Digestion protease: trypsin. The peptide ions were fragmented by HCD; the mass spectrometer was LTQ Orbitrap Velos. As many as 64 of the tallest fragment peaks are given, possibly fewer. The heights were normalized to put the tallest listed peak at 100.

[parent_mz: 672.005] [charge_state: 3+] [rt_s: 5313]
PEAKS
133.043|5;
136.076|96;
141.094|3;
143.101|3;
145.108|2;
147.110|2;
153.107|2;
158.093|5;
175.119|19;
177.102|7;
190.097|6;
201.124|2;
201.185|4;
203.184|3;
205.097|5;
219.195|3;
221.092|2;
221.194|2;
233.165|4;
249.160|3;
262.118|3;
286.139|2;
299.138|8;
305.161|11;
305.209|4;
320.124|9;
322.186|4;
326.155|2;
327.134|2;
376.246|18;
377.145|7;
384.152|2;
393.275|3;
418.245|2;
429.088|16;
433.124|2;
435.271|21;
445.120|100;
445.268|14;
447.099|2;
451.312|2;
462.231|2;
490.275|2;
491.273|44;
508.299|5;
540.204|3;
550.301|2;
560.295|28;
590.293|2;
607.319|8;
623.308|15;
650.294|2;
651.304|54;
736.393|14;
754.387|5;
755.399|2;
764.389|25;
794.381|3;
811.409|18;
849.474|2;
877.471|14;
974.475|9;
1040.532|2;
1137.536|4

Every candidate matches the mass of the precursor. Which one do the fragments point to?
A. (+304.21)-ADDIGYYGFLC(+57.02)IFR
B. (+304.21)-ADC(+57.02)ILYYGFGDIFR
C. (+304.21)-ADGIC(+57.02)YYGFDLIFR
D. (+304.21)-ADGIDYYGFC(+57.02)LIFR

(+304.21)-ADC(+57.02)ILYYGFGDIFR, candidate B. b and y ions that find a matching peak: 5 for A, 15 for B, 5 for C and 5 for D.

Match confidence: firm, 99%
Peak identities:
175.119 y1
322.186 y2
435.271 y3
550.301 y4
607.319 y5
754.387 y6
811.409 y7
974.475 y8
1137.536 y9
376.246 b1
491.273 b2
651.304 b3
764.389 b4
877.471 b5
1040.532 b6
158.093 y1-NH3
305.161 y2-NH3
418.245 y3-NH3
590.293 y5-NH3
794.381 y7-NH3
623.308 a3
736.393 a4
849.474 a5
177.102 internal-GF-CO
205.097 internal-GF
221.092 internal-YG
262.118 internal-GFG
286.139 internal-GDI
299.138 internal-YY-CO
320.124 internal-FGD
327.134 internal-YY
377.145 internal-GFGD
384.152 internal-YYG
133.043 Imm-C(cam)
136.076 Imm-Y
305.209 cleaved tag
755.399 y6 isotope